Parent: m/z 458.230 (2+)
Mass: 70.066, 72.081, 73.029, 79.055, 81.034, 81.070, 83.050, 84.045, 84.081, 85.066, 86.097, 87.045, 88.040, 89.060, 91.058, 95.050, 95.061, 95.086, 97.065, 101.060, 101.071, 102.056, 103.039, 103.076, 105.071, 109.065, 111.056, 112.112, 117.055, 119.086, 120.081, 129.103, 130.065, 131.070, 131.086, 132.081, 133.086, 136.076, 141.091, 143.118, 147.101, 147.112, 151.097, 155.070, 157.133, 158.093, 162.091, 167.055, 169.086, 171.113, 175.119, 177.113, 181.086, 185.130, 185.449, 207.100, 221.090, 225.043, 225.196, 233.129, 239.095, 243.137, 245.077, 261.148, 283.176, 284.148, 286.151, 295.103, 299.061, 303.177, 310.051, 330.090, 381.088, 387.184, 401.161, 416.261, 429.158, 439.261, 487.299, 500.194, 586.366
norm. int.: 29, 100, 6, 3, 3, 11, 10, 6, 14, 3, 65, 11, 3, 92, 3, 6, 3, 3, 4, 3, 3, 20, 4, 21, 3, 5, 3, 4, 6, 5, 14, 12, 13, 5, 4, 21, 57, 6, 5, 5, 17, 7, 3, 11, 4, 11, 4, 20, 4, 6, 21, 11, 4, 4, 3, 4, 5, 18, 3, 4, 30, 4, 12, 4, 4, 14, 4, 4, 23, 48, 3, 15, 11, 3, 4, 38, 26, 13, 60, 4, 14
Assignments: Imm-V (72.081), Imm-L/I (86.097), y5 (487.299), y3 (303.177), y4 (416.261), b3 (429.158), y1 (175.119), b2 (330.090), y6 (586.366), y1-NH3 (158.093), a3 (401.161), y3-NH3 (286.151), b4 (500.194)
Candidates, best first:
1. C(pyrocam)WVALGAR - 0.70
Measured neutral mass: 914.445 Da

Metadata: The study covers Homo sapiens and Mus musculus. Conditions of this sample: strain: hiPSC-derived induced neurons; material: induced neurons; time: 3 weeks; extract: postsynaptic density fraction. Proteins were subjected to digestion with trypsin. Data were collected with HCD fragmentation on Q Exactive.